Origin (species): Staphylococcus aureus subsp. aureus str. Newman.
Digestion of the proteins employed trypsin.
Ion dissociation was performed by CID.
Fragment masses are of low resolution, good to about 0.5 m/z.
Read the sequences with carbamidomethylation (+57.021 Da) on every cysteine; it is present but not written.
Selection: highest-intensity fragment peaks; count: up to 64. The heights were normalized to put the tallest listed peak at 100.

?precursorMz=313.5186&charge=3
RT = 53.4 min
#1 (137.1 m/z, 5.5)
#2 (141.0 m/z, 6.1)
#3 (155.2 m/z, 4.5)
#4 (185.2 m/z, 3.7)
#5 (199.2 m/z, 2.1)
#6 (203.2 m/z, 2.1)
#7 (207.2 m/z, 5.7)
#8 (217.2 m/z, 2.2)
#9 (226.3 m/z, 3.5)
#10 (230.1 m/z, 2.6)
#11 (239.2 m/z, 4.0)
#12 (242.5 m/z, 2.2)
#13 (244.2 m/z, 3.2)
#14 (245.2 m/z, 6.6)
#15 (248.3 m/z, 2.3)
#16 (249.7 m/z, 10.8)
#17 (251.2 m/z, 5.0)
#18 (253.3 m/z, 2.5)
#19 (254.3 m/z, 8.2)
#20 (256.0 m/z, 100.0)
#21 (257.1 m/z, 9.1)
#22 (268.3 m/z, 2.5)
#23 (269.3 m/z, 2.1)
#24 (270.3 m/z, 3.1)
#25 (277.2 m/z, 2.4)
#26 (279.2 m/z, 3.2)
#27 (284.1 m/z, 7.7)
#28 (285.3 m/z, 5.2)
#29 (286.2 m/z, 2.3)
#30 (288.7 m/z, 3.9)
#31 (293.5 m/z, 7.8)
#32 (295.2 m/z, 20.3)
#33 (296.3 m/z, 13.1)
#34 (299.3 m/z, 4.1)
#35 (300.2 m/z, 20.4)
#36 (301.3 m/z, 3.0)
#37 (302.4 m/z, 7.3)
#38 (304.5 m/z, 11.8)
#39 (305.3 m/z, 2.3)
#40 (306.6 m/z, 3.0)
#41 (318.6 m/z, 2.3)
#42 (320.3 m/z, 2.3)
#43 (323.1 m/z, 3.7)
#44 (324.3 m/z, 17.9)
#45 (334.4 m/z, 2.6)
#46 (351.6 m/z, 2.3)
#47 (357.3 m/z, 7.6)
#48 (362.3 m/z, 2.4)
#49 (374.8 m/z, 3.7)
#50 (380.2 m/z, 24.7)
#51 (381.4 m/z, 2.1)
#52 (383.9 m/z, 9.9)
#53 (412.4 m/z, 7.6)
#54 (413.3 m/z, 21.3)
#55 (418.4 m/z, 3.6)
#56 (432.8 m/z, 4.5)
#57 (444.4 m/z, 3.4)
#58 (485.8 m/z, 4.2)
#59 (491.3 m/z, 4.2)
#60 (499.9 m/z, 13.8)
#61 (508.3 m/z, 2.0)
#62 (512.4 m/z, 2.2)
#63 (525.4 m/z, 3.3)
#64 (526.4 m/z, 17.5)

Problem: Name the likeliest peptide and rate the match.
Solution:
- K(+8.01)FEIIDR(+10.01), highly likely

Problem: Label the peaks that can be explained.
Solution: 413.3: y3 or b3; 300.2: y2; 526.4: y4 or b4; 185.2: y1

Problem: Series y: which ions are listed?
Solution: y1 and y2.

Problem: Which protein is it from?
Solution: Alkylhydroperoxidase AhpD family protein (NWMN_2371, A0A0H3KIR5), residues 101 to 107.

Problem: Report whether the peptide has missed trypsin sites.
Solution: No missed cleavages.

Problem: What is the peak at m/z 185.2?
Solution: m/z 185.2 is due to y1, that is, the last residue (R), charge 1+.